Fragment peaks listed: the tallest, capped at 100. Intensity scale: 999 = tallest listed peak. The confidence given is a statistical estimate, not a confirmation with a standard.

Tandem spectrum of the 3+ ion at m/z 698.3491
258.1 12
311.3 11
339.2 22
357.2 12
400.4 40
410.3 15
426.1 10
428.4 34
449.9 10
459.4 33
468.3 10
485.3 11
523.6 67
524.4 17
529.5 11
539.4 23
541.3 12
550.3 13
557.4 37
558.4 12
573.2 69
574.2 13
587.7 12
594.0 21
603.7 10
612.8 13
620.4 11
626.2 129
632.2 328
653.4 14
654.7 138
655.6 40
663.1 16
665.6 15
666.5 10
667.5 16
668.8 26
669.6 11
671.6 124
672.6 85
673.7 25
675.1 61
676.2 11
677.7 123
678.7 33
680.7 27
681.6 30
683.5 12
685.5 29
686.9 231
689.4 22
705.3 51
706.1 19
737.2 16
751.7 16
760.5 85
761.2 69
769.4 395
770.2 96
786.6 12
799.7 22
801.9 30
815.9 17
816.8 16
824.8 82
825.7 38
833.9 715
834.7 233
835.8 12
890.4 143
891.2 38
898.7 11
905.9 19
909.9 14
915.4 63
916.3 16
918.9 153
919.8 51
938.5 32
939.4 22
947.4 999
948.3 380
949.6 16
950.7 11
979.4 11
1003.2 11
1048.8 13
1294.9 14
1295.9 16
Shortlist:
- AEGGLEQTYVM(+15.99)VKPDGVQR	near certain, 99%
Mods: oxidation on M11
Theoretical neutral mass: 2092.0259 Da
Precursor error: -0.2 ppm
Bond coverage: 9 of 18
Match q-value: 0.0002
Measured neutral mass: 2092.025 Da
Fragment ions: 947.4 [y17²⁺] | 833.9 [y14²⁺] | 769.4 [y13²⁺ or b8-NH3] | 918.9 [y16²⁺] | 890.4 [y15²⁺] | 654.7 [y11²⁺] | 671.6 [y6] | 760.5 [b14²⁺] | 824.8 [y14-H2O²⁺ or y14-NH3²⁺] | 523.6 [y9²⁺] | 428.4 [b5] | 459.4 [y4] | 539.4 [b6-H2O]

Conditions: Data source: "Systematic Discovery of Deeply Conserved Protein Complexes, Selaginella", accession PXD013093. Sample from Selaginella moellendorffii. Recorded for this sample: run type: fraction series; material: green tissue; extract: native protein extract, size exclusion chromatography; fraction: SEC fraction 23. The proteins were cleaved with trypsin. The mass spectrometer was Orbitrap Fusion Lumos. Expect fragment mass errors of up to 0.5 m/z.